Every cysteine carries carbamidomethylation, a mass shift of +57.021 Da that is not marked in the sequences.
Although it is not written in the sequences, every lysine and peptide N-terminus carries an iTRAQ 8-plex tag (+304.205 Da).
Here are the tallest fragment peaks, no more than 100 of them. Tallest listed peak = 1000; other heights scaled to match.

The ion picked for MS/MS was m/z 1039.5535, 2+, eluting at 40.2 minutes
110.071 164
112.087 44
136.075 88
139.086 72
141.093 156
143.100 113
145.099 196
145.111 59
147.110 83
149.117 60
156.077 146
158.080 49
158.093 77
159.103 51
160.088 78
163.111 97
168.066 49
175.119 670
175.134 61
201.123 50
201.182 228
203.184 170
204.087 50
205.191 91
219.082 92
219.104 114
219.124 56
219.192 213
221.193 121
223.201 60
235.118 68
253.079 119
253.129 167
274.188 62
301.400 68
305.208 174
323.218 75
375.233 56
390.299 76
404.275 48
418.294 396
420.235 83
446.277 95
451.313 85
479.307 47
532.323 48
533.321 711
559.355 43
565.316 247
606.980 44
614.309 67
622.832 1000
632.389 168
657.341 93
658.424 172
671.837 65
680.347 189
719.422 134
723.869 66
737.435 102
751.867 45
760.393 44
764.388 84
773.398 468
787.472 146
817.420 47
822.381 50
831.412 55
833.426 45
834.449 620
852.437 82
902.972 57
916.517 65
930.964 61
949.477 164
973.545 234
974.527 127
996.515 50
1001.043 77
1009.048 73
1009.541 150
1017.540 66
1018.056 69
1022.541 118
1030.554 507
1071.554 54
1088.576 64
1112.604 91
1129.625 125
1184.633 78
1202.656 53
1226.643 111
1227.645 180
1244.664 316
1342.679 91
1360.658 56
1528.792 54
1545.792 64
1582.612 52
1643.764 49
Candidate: IDVSN[Deamidated]N[Deamidated]RGEEVLATVR
Confidence: very strong, 99%
Close rivals: none
Formula: C80[13C]7H148N25[15N]O32
Monoisotopic mass: 2077.0958 Da
Mass error: -1.6 ppm
Intensity explained: 60%
Bonds covered: 15 of 15
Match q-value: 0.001
Neutral mass: 2077.092 Da
Order not fixed by the main ion series: none
Explained peaks: imm(R-NH3) (112.087); y1-NH3 (158.093); y1 (175.119); TV internal (201.123); y2 (274.188); y3 (375.233); a1 (390.299); b1 (418.294); y4 (446.277); b2 (533.321); y5 (559.355); y10^2 (565.316); y11-NH3^2 (614.309); y11^2 (622.832); b3 (632.389); y6 (658.424); y12-NH3^2 (671.837); y12^2 (680.347); b4 (719.422); y13^2 (723.869); b11-NH3^2 (751.867); b11^2 (760.393); y14-H2O^2 (764.388); y14^2 (773.398); y7 (787.472); b5-NH3 (817.420); b5 (834.449); b13^2 (852.437); b14^2 (902.972); y8 (916.517); b6 (949.477); y9 (973.545); precursor-H2O^2 (1030.554); y10-NH3 (1112.604); y10 (1129.625); y11-H2O (1226.643); y11-NH3 (1227.645); y11 (1244.664); y12-NH3 (1342.679); y14 (1545.792); y15-NH3 (1643.764)

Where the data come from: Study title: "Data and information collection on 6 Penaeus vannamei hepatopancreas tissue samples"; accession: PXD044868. The sample analysed here came from Penaeus vannamei. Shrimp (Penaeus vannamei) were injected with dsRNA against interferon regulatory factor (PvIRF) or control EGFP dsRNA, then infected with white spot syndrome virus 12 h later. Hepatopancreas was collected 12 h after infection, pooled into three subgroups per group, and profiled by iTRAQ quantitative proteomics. Recorded for this sample: material: hepatopancreas; treatment: white spot syndrome virus infection; time: 12 h post infection. Peptides were generated by digestion with trypsin. Tandem mass spectra were obtained on Q Exactive HF.